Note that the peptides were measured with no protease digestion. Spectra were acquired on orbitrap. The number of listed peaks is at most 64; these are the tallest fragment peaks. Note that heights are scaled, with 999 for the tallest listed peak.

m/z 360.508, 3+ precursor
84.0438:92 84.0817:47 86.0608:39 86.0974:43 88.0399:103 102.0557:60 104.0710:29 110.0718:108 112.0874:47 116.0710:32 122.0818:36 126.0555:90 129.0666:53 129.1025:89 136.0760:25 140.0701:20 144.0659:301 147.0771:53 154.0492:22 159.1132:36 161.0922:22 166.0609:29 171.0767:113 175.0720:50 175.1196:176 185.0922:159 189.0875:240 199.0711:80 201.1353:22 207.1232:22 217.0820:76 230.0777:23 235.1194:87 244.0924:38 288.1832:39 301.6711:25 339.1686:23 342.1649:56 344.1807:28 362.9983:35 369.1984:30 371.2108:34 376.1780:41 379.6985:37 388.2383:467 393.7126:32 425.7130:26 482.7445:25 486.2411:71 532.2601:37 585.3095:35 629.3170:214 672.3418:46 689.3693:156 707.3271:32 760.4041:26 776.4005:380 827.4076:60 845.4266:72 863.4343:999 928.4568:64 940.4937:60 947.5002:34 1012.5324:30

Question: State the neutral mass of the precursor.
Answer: Take the m/z, subtract 1.00728, multiply what remains by 3, and you get 1078.502 Da.

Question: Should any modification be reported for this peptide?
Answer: Modifications to report: none.

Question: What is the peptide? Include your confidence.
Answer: DTSSSVDGRR
Certainty: 0.99

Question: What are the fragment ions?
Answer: a(1) (88.0399); immonium R-17 (112.0874); SS-28 internal (147.0771); SS internal (175.0720); y(1) (175.1196); a(2) (189.0875); b(2)-18 (199.0711); b(2) (217.0820); y(5)(2+) (301.6711); y(3)-17 (371.2108); y(7)-18(2+) (379.6985); y(3) (388.2383); y(9)(2+) (482.7445); y(4)-17 (486.2411); y(5)-17 (585.3095); y(6)-17 (672.3418); y(6) (689.3693); y(7) (776.4005); y(8)-18 (845.4266); y(8) (863.4343)

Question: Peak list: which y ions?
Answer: y1, y3, y5, y6, y7, y8 and y9.

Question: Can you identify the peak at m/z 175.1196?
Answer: At m/z 175.1196 the ion is y(1), which denotes the last residue (R), charge 1+.